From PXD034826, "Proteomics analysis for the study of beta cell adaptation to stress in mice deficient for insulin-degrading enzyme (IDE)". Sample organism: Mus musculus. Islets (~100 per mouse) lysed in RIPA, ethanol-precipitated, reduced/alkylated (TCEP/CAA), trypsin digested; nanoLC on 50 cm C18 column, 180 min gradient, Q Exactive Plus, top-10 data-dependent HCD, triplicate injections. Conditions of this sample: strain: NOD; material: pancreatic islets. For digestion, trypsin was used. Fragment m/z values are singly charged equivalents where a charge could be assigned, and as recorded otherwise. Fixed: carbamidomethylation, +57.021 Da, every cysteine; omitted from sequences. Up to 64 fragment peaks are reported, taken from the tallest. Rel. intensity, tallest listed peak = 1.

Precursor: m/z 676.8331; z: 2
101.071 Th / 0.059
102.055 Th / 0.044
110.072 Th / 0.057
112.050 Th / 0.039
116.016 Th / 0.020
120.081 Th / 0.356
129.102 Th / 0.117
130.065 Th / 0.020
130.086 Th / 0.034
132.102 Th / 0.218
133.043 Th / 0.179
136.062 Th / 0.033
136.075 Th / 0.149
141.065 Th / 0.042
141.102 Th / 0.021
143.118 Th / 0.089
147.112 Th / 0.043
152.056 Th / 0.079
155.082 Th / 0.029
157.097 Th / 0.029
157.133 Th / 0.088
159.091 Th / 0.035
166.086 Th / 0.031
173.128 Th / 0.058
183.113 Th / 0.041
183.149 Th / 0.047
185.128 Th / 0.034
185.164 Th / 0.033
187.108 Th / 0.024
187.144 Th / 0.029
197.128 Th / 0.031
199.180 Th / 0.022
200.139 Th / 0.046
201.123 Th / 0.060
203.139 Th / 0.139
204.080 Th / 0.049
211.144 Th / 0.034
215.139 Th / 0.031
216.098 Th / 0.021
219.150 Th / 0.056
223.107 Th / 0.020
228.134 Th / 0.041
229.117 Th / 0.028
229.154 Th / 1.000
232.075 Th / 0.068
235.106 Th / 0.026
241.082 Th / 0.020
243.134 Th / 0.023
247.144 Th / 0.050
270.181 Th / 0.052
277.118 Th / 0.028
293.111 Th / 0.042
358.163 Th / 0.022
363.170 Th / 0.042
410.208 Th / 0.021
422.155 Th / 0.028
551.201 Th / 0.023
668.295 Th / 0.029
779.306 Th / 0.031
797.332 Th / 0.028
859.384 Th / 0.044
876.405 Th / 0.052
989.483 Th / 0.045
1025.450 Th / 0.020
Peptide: VFYEEELDVPL
Confidence in the match: 99%
Modifications: none
Molecular formula: C64H93N11O21
Calculated mass: 1351.6547 Da
Precursor error: -2.3 ppm
Backbone bonds with an ion: 7 of 10
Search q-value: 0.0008
Protein match: Cytoplasmic dynein 1 heavy chain 1 (Dync1h1, Q9JHU4)
Residues: 2897-2907
Species: Mus musculus
Order not fixed by the main ion series: V1-F2, L7-D8
Annotated peaks: 102.055 = imm E; 120.081 = imm F; 132.102 = y1; 136.075 = imm Y; 197.128 = internal VP; 201.123 = internal LD-CO; 211.144 = y2-H2O; 215.139 = internal EL-CO; 219.150 = a2; 229.117 = internal LD; 229.154 = y2; 243.134 = internal EL; 247.144 = b2; 293.111 = internal YE; 358.163 = internal ELD; 410.208 = b3; 422.155 = internal YEE; 551.201 = internal YEEE; 668.295 = b5; 797.332 = b6; 1025.450 = b8